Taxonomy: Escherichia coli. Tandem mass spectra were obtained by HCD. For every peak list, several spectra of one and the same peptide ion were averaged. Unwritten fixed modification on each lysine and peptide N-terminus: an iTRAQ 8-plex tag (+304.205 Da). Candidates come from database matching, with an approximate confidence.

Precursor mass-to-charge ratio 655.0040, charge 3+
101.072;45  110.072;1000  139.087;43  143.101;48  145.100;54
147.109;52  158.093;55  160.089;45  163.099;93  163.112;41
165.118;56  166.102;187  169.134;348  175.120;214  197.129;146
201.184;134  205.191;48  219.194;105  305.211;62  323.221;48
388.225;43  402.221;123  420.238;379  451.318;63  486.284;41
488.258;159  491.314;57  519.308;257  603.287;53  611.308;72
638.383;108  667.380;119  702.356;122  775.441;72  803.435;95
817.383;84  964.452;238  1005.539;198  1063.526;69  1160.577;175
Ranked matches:
1. DVFHPVFDVDQQGR, 0.99
Modifications: only the fixed ones
Formula: C81[13C]7H131N24[15N]O26
Share of listed intensity explained: 72%
Bond coverage: 10 of 13
Organism: Escherichia coli
Peaks accounted for: 110.07: immonium H, 420.24: b_1+, 169.13: PV-CO internal, 519.31: b_2+, 964.45: y_8+, 175.12: y_1+, 1160.58: y_10+, 488.26: y_4+, 197.13: PV internal, 402.22: b_4++, 702.36: y_6+, 638.38: a_3+, 803.44: b_4+, 817.38: y_7+, 775.44: a_4+, 1063.53: y_9+, 305.21: whole tag, 491.31: a_2+, 158.09: y_1-NH3+, 603.29: y_5+, 101.07: immonium Q